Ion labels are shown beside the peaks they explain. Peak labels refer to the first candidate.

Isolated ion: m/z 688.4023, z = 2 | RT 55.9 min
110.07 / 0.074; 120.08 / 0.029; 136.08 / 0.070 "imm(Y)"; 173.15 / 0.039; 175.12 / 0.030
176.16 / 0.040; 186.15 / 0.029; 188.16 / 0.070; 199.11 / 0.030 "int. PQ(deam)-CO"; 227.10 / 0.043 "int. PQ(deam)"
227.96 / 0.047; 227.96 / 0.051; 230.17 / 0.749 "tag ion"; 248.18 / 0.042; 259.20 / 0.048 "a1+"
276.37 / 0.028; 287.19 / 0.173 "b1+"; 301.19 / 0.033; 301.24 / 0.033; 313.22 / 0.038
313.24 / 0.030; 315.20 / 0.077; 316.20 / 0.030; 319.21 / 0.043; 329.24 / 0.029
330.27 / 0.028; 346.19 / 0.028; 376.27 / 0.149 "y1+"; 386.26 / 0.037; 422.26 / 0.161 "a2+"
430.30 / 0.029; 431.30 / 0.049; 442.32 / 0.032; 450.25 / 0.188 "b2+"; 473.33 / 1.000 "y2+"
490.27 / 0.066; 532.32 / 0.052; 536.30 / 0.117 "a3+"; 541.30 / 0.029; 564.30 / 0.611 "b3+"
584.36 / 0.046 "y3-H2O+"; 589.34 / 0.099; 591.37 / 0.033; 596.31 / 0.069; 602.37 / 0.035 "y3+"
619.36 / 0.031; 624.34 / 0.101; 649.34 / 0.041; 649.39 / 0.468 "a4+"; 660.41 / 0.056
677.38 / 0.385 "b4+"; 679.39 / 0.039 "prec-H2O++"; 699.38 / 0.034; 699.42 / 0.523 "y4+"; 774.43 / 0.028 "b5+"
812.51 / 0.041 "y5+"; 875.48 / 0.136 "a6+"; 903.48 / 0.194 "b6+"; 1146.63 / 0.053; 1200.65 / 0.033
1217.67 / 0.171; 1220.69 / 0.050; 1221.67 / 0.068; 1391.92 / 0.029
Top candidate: (tmt)-GYNLPQ(deam)PK(tmt)
Certainty: confident, 99%
Alternative assignments: none found
Mods: a TMT 6/10/11-plex tag on the N-terminus, deamidation on Q6 and a TMT 6/10/11-plex tag on K8; Chemical formula: C58[13C]8H104N12[15N]2O17; Calculated mass: 1374.7913 Da; Share of listed intensity explained: 72%; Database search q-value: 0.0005; From protein: Large ribosomal subunit protein uL4 (RpL4, P09180); Order not fixed by the main ion series: none

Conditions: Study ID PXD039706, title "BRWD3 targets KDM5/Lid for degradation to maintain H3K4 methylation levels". Taxon: Drosophila melanogaster. Sample conditions: material: embryos; time: 18-24 h after egg laying; extract: anti-HA immunoprecipitation; mixed conditions: BRWD3-HA IP and Oregon-R control IP, 3 replicates each. Enzyme used for proteolysis: trypsin. Fragmentation by HCD; spectra measured on Orbitrap Fusion.